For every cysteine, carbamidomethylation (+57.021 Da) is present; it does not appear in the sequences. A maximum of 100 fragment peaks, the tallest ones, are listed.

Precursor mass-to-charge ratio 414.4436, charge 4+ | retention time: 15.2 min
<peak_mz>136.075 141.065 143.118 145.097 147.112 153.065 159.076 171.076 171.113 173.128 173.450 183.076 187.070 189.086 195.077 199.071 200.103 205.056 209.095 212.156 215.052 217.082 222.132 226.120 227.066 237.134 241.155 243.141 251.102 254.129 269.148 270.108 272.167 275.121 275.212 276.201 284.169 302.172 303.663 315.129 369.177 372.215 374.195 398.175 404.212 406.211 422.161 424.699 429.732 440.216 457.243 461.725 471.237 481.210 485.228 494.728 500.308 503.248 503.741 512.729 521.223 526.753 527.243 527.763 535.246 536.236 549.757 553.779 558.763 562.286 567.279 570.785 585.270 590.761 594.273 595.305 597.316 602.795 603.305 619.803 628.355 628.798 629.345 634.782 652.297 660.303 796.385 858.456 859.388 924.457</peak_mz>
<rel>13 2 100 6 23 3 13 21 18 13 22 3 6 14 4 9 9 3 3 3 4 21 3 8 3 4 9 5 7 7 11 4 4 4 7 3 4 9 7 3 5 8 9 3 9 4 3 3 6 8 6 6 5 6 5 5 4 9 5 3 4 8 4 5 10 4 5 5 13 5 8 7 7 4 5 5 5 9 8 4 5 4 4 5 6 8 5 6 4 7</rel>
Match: GLTDAQM(+15.99)DDRM(+15.99)NKK 0.99
Formula: C64H111N21O26S2; Precursor error: +0.1 ppm; Intensity explained: 30%; Bond coverage: 7 of 13; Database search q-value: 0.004; Measured neutral mass: 1653.745 Da
Marked peaks: [(143.12, "a2"), (147.11, "y1"), (171.11, "b2"), (275.21, "y2"), (315.13, "int(DAQ)"), (369.18, "b4-H2O"), (372.22, "y6-CH4SO++"), (404.21, "y6++"), (440.22, "b5-H2O"), (461.73, "y7++"), (535.25, "y8++"), (590.76, "y9-NH3++"), (602.80, "y10-CH4SO++"), (634.78, "y10++")]

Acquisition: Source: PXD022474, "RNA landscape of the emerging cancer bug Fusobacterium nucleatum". Species of origin: Fusobacterium nucleatum subsp. nucleatum ATCC 23726. Sample details: strain: ATCC 23726. Protein digestion was performed with trypsin. Fragment spectra were generated by HCD and measured on Orbitrap Fusion.